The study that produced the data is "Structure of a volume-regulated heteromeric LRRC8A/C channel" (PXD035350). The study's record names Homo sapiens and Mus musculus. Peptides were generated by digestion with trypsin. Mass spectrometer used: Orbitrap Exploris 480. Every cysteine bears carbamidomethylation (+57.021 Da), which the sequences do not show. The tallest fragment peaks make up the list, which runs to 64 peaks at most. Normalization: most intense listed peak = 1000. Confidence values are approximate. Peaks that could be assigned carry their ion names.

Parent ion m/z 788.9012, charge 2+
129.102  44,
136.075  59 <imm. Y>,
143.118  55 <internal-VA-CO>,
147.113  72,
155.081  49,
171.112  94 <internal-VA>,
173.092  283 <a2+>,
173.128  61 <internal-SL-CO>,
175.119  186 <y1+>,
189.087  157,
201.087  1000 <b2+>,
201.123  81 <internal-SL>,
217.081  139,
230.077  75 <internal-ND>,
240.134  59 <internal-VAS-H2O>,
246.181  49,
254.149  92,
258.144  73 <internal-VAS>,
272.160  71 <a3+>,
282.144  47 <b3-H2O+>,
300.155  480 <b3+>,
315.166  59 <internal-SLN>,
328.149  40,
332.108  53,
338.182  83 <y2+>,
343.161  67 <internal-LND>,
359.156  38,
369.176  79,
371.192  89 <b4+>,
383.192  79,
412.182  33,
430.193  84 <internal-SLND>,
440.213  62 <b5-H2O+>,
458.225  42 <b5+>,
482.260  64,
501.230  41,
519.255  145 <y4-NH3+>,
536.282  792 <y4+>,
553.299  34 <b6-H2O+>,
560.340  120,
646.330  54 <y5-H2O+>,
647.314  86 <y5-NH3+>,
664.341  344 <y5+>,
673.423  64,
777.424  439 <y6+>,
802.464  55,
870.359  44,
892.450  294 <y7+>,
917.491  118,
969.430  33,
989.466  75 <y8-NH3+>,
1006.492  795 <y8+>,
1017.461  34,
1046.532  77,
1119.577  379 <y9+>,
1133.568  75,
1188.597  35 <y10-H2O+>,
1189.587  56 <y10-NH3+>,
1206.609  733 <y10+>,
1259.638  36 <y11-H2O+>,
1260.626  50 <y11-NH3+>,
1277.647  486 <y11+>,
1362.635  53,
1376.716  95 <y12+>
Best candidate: AEVASLNDIQPTYR
Est. probability: 99%
Close rivals: none in contention
Chemical formula: C68H109N19O24
Monoisotopic mass: 1575.7893 Da
Share of listed intensity explained: 83%
Cleavages seen: 11 of 13
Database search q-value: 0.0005
Observed mass: 1575.788 Da
Peptide ends: one end was not made by the enzyme